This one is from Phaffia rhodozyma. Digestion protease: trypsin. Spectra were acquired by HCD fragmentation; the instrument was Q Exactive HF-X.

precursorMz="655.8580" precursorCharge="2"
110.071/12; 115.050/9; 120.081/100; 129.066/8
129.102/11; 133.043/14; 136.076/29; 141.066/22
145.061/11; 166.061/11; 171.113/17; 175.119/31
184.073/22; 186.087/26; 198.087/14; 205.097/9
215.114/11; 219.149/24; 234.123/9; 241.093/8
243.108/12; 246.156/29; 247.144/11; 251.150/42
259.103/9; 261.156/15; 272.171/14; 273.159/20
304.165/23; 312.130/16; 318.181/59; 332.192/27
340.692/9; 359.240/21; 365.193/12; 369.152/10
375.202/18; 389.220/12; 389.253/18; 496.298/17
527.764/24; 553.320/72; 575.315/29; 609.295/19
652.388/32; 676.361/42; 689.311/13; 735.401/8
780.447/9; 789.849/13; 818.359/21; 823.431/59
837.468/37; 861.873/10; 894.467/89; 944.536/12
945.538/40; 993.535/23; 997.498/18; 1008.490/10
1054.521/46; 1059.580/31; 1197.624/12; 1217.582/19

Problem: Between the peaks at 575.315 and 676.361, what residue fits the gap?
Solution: The step is 101.046; threonine (T) has residue mass 101.048 and matches it.

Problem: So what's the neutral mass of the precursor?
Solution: The m/z less the proton mass (1.00728), all multiplied by 2, is 1309.701 Da.

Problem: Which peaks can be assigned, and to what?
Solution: 120.081 [Imm-F]; 129.102 [y1-18]; 171.113 [b2]; 261.156 [y3]; 304.165 [int(GFV)]; 318.181 [b3]; 332.192 [y4]; 375.202 [int(GFVA)]; 575.315 [y7]; 676.361 [y8]; 823.431 [y9]; 894.467 [y10]; 993.535 [y11]; 1197.624 [y13]

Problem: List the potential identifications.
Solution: IGFVAFTGSVAGGK
Assignment confidence: confident, 99%
Probable co-eluting peptide: GGAGSGGGSC[+57.0215]YGC[+57.0215]GQVGHLAR, charge 3, m/z 655.62; its peaks: 115.050 [b2]; 175.119 [y1]; 186.087 [b3]; 243.108 [b4]; 246.156 [y2]; 359.240 [y3]; 496.298 [y4]; 553.320 [y5]; 652.388 [y6]; 780.447 [y7]; 837.468 [y8]; 997.498 [y9]; 1054.521 [y10]; 1217.582 [y11]